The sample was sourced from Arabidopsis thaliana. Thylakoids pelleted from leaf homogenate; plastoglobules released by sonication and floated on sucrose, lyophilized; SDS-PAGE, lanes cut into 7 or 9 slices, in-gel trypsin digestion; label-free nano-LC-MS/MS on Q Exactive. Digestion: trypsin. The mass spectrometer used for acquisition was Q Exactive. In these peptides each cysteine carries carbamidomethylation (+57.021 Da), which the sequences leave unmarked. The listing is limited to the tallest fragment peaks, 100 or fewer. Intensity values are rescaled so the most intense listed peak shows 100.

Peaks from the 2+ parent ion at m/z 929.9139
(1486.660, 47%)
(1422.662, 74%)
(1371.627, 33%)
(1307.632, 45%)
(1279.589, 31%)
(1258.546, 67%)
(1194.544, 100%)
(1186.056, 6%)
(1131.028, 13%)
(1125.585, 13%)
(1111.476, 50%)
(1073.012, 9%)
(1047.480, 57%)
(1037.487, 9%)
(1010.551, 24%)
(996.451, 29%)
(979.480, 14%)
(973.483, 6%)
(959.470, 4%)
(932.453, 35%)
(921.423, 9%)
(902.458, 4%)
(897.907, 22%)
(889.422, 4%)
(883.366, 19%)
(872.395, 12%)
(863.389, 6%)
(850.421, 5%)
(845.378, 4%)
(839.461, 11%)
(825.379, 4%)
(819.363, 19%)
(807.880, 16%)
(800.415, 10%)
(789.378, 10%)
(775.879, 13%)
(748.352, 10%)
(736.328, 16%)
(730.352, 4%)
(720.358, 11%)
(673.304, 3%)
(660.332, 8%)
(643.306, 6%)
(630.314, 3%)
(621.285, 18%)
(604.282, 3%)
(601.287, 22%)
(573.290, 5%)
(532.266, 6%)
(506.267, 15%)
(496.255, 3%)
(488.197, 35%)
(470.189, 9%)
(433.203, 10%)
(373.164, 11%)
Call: DEKDLFDIM[Oxidation]DDW[Dioxidation]LR
Probability correct: 85%
Alternatives: another sequence or form - 15%
Calculated monoisotopic mass: 1857.8091 Da; Intensity explained: 73%; Bond coverage: 10 of 13; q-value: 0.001; Organism: Arabidopsis thaliana; Observed mass: 1857.813 Da; Order not shown by the fragments: W12-R14
Assigned peaks:
1194.544  y9-CH4SO
1422.662  y11-CH4SO
1258.546  y9
1047.480  y8-CH4SO
1111.476  y8
1486.660  y11
1307.632  y10-CH4SO
932.453  y7-CH4SO
488.197  b4
1371.627  y10
996.451  y7
601.287  b5
883.366  y6
819.363  y6-CH4SO
807.880  y12++
736.328  y5
506.267  y3
775.879  y12-CH4SO++
872.395  y13++
720.358  a6
748.352  b6
470.189  b4-H2O
863.389  b7
573.290  a5
845.378  b7-H2O
730.352  b6-H2O
604.282  y4-NH3